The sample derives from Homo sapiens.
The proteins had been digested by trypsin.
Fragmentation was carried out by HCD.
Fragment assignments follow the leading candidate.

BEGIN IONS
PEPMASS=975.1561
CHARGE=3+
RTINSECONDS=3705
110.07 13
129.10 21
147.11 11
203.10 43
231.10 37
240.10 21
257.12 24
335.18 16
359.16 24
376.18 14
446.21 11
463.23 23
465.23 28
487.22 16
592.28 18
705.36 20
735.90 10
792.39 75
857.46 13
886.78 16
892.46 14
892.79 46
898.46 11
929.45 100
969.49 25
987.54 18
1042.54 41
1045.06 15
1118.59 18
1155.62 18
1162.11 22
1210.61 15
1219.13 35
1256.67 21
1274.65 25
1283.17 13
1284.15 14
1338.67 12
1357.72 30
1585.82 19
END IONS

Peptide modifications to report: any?
No, there is none to report.

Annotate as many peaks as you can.
147.11 y1 +K | 335.18 y3 +GM | 463.23 y4 +Q | 592.28 y5 +E | 705.36 y6 +L | 792.39 y7 +S | 929.45 y8 +H | 465.23 y8^2+ | 1042.54 y9 +L | 1155.62 y10 +L | 1256.67 y11 +T | 1357.72 y12 +T | 735.90 y13^2+ +I | 1585.82 y14 +D | 857.46 y15^2+ +K | 987.54 y17^2+ +FL | 1045.06 y18^2+ +D | 1118.59 y19^2+ +F | 1162.11 y20^2+ +S | 1219.13 y21^2+ +N | 898.46 y23^3+ +QQ | 231.10 b2 +TE | 359.16 b3 +Q | 487.22 b4 +Q | 129.10 y1-H2O | 446.21 y4-NH3 | 1210.61 y21-NH3^2+ | 1274.65 y22-NH3^2+ | 1338.67 y23-NH3^2+ | 203.10 a2 | 969.49 precursor-NH3^3+ | 257.12 int. QQ | 110.07 imm(H)

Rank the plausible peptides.
TEQQNSFDFLKDITTLLHSLEQGMK - 99%